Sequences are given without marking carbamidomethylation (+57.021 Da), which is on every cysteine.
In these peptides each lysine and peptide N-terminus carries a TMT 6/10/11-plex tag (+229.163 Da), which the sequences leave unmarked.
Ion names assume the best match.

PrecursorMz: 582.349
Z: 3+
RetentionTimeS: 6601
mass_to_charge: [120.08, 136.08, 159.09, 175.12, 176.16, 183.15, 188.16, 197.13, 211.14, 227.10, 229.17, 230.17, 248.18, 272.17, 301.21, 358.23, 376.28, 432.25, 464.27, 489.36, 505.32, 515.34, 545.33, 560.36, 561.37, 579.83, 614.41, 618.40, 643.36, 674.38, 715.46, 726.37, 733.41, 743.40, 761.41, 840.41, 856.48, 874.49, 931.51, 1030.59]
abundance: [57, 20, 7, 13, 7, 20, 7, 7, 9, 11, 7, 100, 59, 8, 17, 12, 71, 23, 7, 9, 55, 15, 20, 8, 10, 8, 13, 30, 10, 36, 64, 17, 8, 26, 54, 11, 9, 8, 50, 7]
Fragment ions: 376.28 is y1 +K, 505.32 is y2 +E, 618.40 is y3 +L, 715.46 is y4 +P, 358.23 is y4++, 301.21 is b1 +A, 432.25 is b2 +M, 545.33 is b3 +L, 674.38 is b4 +E, 761.41 is b5 +S, 874.49 is b6 +I, 931.51 is b7 +G, 1030.59 is b8 +V, 743.40 is b5-H2O, 856.48 is b6-H2O, 733.41 is a5, 183.15 is PL-CO internal, 197.13 is VP internal, 211.14 is PL internal, 230.17 is tag ion
Assignment: AMLESIGVPLEK, probability 99%
Theoretical neutral mass: 1744.0210 Da | Intensity explained: 67% | Cleavages seen: 11 of 11 | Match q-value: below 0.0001 | Protein match: Tyrosine--tRNA ligase, cytoplasmic (Yars1, Q91WQ3) | Observed mass: 1744.025 Da | Order not shown by the fragments: none

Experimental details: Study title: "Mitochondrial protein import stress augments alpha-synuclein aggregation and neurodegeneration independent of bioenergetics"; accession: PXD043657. The sample comes from Mus musculus. Sample conditions: material: spinal cord, Triton X-100 insoluble fraction; extract: 0.5% Triton X-100 insoluble fraction. Proteins were cut into peptides with trypsin. Instrument = Orbitrap Fusion Lumos.